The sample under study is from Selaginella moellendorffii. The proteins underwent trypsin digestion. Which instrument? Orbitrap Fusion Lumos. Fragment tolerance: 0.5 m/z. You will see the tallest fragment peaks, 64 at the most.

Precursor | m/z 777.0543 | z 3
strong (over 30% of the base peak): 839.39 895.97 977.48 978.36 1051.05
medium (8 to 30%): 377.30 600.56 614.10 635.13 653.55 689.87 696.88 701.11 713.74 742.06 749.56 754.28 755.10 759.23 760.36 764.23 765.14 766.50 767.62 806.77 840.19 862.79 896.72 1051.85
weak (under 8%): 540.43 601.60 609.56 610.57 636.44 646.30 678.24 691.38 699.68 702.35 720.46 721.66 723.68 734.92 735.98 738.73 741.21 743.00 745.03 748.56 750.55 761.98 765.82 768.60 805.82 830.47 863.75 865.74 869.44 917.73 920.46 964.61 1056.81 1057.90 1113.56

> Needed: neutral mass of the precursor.
2328.141 Da [(m/z − 1.00728) × 3].

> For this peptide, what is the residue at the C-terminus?
Lysine, symbol K.

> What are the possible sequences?
NDFYLLGESYAGHYVPTLAAK (99%)

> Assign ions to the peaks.
y6 = 600.56 | y7 = 699.68 | y8 = 862.79 | y14 2+ = 754.28 | y16 2+ = 839.39 | y17 2+ = 895.97 | y18 2+ = 977.48 | y19 3+ = 701.11 | b3 = 377.30 | b4 = 540.43 | b5 = 653.55 | b6 = 766.50 | b15 2+ = 865.74 | b17 2+ = 964.61 | b5-NH3 = 636.44 | b6-H2O = 748.56 | b6-NH3 = 749.56 | b6-NH3 13C = 750.55 | b6 13C = 767.62 | y8 13C = 863.75

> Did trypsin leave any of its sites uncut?
Count: 0.

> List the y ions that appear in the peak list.
y6, y7, y8, y14, y16, y17, y18 and y19.

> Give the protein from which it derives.
Carboxypeptidase (SELMODRAFT_166104, D8QWE8), residues 167 to 187.

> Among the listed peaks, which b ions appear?
b3, b4, b5, b6, b15 and b17.